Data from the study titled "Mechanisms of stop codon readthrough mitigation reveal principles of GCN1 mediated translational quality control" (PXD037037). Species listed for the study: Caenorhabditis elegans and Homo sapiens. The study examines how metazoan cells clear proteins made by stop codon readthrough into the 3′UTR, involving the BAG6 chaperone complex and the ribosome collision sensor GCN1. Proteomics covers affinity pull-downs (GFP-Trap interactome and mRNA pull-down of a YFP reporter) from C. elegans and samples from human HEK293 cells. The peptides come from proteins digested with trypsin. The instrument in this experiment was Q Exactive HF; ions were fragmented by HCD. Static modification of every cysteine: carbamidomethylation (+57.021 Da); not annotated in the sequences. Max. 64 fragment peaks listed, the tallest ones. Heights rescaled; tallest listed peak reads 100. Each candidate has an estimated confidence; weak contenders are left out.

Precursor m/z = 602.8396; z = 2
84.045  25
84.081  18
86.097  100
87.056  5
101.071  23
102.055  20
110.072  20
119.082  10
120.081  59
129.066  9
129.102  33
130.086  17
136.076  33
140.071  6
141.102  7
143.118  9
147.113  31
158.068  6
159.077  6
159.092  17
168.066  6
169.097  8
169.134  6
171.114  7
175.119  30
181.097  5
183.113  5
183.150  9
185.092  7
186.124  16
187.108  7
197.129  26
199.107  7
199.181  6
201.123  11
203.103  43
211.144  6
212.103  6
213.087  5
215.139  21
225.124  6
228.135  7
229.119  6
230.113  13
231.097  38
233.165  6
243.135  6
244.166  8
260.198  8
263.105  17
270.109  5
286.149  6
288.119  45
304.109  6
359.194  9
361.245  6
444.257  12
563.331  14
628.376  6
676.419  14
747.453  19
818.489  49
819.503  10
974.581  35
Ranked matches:
1. TEGVAAIFIQR: 99%
Mods: none
Chemical formula: C54H89N15O16
Theoretical neutral mass: 1203.6612 Da
Taxon: Caenorhabditis elegans
Precursor neutral mass: 1203.665 Da
Residues whose order the peaks leave open: T1-E2, F8-Q10
Identified fragments: L/I immonium (86.097) | F immonium (120.081) | y7 (818.489) | b3 (288.119) | a2 (203.103) | b2 (231.097) | y9 (974.581) | y1 (175.119) | E-18 immonium (84.045) | Q immonium (101.071) | E immonium (102.055) | y6 (747.453) | y4 (563.331) | y5 (676.419) | internal VA-28 (143.118) | internal VA (171.114) | internal GVA (228.135) | y2-17 (286.149) | b2-18 (213.087) | b3-18 (270.109)